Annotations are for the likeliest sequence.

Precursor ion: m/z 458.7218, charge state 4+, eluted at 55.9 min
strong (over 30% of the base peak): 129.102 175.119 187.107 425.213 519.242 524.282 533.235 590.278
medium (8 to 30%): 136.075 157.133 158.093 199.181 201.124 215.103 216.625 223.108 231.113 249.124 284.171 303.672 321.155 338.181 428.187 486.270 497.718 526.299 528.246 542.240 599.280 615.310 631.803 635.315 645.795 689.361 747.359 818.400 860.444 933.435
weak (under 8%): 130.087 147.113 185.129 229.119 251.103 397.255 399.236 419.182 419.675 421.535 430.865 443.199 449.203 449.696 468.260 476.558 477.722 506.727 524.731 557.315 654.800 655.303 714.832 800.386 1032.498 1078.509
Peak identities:
| m/z | ion |
|---|---|
| 175.12 | y1 |
| 338.18 | y2 |
| 425.21 | y3 |
| 524.28 | y4 |
| 506.73 | b9²⁺ |
| 542.24 | b10²⁺ |
| 654.80 | b12²⁺ |
| 158.09 | y1-NH3 |
| 321.16 | y2-NH3 |
| 635.32 | y5-NH3 |
| 486.27 | b4-H2O |
| 419.68 | b7-H2O²⁺ |
| 497.72 | b9-H2O²⁺ |
| 533.24 | b10-H2O²⁺ |
| 645.80 | b12-H2O²⁺ |
| 249.12 | a2 |
| 187.11 | internal VS |
| 223.11 | internal SY-CO |
| 251.10 | internal SY |
| 136.08 | imm. Y |
| 655.30 | b12²⁺ isotope |
Possible identities: {"EFKVEANVGAPQVSYR and a calcium ion in place of two protons (+37.947 Da), position not fixed by the fragments": 0.40}
Measured neutral mass: 1830.858 Da

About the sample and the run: The biological source of the sample is Streptococcus mutans serotype C. The digestion used trypsin. Run on Q Exactive HF.